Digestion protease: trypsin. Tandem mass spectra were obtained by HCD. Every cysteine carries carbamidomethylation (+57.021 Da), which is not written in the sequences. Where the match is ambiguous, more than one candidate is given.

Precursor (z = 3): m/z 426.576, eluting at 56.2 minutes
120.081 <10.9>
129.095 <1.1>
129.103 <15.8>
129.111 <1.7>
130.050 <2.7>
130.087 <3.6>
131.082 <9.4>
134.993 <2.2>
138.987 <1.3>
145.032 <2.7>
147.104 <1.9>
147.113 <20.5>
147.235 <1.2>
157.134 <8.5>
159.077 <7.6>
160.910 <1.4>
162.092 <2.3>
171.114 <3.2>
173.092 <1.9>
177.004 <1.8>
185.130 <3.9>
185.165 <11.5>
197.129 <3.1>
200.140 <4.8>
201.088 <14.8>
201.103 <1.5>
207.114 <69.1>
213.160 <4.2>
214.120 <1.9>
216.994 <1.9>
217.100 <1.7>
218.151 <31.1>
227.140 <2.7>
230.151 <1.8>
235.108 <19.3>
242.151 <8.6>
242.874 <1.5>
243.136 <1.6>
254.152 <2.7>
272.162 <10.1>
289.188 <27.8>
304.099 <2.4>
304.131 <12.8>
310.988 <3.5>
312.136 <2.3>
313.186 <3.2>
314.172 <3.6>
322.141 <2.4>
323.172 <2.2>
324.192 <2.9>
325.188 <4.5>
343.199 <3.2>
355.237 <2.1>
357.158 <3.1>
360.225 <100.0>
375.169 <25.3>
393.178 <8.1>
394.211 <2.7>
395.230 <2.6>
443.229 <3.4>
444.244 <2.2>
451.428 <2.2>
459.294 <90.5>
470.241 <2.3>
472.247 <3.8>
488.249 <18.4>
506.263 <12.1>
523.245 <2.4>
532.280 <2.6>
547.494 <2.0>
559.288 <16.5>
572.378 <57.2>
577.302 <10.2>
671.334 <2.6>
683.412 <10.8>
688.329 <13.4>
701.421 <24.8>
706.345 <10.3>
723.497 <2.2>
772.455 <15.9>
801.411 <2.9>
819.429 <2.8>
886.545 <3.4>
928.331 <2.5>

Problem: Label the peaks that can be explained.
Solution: 147.113 = y1 +K; 218.151 = y2 +A; 289.188 = y3 +A; 360.225 = y4 +A; 459.294 = y5 +V; 230.151 = y5(2+); 572.378 = y6 +L; 701.421 = y7 +E; 772.455 = y8 +A; 235.108 = b2 +SF; 322.141 = b3 +S; 393.178 = b4 +A; 506.263 = b5 +L; 577.302 = b6 +A; 706.345 = b7 +E; 819.429 = b8 +L; 129.103 = y1-H2O; 130.087 = y1-NH3; 200.140 = y2-H2O; 272.162 = y3-NH3; 343.199 = y4-NH3; 683.412 = y7-H2O; 217.100 = b2-H2O; 304.131 = b3-H2O; 375.169 = b4-H2O; 488.249 = b5-H2O; 559.288 = b6-H2O; 688.329 = b7-H2O; 801.411 = b8-H2O; 207.114 = a2; 131.082 = internal-SA-CO; 157.134 = internal-AL-CO; 159.077 = internal-SA; 171.114 = internal-VA; 173.092 = internal-AE-CO; 185.130 = internal-AL; 185.165 = internal-LV-CO; 201.088 = internal-AE; 213.160 = internal-LV; 214.120 = internal-AAA; 242.151 = internal-VAA; 243.136 = internal-EL; 313.186 = internal-VAAA; 314.172 = internal-LAE; 355.237 = internal-LVAA; 120.081 = F immonium

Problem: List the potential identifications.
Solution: SFSALAELVAAAK (confident)

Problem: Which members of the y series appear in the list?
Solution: y1, y2, y3, y4, y5, y6, y7 and y8.

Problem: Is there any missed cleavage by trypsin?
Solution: No missed cleavages.

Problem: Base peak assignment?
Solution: Assignment for m/z 360.225: y4, i.e. the last 4 residues (AAAK), charge 1+.

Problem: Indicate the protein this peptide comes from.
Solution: Conserved oligomeric Golgi complex subunit 2 (COG2, Q14746), residues 718 to 730.